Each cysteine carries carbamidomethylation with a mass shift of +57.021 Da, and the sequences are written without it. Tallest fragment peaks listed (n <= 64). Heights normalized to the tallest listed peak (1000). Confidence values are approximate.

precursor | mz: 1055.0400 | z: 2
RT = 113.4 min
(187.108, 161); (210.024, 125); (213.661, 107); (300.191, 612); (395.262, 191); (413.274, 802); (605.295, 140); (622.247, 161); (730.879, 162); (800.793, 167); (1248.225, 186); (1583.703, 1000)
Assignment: SVLLLPIGAADDMAHSQNEK
Confidence: 90%
Alternatives: none in contention
Monoisotopic mass: 2108.0572 Da
Precursor error: +3.9 ppm
Intensity explained: 73%
Bonds covered: 4 of 19
Taxon: Caenorhabditis elegans
Precursor neutral mass: 2108.065 Da
Order not fixed by the main ion series: S1-V2, P6-K20
Explained peaks:
(187.108, 161) [b2]; (210.024, 125) [n/a]; (213.661, 107) [n/a]; (300.191, 612) [b3]; (395.262, 191) [b4-H2O]; (413.274, 802) [b4]; (605.295, 140) [n/a]; (622.247, 161) [n/a]; (730.879, 162) [n/a]; (800.793, 167) [n/a]; (1248.225, 186) [n/a]; (1583.703, 1000) [y15]

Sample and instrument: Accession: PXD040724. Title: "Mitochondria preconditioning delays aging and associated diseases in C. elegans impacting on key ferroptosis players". The sample originates from Caenorhabditis elegans. Recorded for this sample: material: whole worms; extract: tryptic digest of worm lysate. Digestion of the proteins employed trypsin. Spectra from Q Exactive.